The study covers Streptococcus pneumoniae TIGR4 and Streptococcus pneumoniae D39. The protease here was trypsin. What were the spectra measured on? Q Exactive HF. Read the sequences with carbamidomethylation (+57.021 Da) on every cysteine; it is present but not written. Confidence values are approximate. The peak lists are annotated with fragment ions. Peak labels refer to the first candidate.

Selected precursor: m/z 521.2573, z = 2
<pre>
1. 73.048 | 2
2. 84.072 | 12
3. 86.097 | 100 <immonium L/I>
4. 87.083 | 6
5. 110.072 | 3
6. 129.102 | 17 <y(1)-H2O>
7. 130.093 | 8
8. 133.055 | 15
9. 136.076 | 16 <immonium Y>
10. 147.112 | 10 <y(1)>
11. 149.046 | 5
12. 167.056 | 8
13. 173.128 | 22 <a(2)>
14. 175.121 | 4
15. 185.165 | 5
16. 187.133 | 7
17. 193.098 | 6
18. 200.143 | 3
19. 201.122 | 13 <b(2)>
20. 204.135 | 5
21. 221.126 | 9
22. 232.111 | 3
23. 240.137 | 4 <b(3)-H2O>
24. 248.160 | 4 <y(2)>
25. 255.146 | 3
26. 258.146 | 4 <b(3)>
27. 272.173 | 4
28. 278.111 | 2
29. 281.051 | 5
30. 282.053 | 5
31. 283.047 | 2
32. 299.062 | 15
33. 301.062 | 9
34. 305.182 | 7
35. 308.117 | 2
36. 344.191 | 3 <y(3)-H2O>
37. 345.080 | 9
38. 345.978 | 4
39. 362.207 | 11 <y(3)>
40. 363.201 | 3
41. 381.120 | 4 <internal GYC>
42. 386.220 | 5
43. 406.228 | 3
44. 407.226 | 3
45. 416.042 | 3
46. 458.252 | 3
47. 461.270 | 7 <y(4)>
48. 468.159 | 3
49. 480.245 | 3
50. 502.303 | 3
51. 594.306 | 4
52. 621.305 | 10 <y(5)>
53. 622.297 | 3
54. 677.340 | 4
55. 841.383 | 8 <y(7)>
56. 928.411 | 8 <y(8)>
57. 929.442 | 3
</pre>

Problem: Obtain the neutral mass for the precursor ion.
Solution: 1040.500 Da. Working: subtract the proton mass 1.00728 from the m/z, then multiply by 2.

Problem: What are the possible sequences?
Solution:
1. ISGYCVNTK, probability 99%

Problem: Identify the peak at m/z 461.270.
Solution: mz=461.270; ion=y(4); description=the last 4 residues (VNTK), charge 1+

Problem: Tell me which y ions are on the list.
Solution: y1, y2, y3, y4, y5, y7 and y8.

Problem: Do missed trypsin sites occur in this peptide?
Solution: No missed sites.